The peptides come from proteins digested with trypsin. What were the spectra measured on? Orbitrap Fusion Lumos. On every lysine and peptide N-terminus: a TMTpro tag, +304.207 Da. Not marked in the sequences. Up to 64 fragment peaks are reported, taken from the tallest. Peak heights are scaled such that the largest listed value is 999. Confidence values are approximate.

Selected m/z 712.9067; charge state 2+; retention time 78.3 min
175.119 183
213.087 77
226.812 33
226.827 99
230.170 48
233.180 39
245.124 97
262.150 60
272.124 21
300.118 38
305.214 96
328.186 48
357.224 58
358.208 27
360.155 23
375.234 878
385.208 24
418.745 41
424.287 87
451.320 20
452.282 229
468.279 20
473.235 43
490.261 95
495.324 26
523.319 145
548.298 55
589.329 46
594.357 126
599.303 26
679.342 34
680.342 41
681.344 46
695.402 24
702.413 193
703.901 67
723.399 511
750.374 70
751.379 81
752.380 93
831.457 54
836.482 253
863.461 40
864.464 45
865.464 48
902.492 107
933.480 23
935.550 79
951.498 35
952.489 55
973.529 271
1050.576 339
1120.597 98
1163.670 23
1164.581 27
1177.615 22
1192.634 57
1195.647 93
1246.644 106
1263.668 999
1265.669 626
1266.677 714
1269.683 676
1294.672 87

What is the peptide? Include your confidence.
FAAEIVDISR, confident

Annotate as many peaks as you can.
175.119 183 y1
213.087 77 none
226.812 33 none
226.827 99 none
230.170 48 none
233.180 39 none
245.124 97 y2-NH3
262.150 60 y2
272.124 21 int AAE
300.118 38 none
305.214 96 tag ion
328.186 48 int IVD
357.224 58 y3-H2O
358.208 27 y3-NH3
360.155 23 none
375.234 878 y3
385.208 24 int AAEI
418.745 41 none
424.287 87 a1
451.320 20 none
452.282 229 b1
468.279 20 none
473.235 43 y4-NH3
490.261 95 y4
495.324 26 a2
523.319 145 b2
548.298 55 none
589.329 46 y5
594.357 126 b3
599.303 26 none
679.342 34 none
680.342 41 none
681.344 46 none
695.402 24 a4
702.413 193 y6
703.901 67 prec-H2O 2+
723.399 511 b4
750.374 70 none
751.379 81 none
752.380 93 none
831.457 54 y7
836.482 253 b5
863.461 40 none
864.464 45 none
865.464 48 none
902.492 107 y8
933.480 23 none
935.550 79 b6
951.498 35 none
952.489 55 none
973.529 271 y9
1050.576 339 b7
1120.597 98 none
1163.670 23 b8
1164.581 27 none
1177.615 22 none
1192.634 57 none
1195.647 93 none
1246.644 106 none
1263.668 999 none
1265.669 626 none
1266.677 714 none
1269.683 676 none
1294.672 87 none

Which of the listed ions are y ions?
y1, y2, y3, y4, y5, y6, y7, y8 and y9.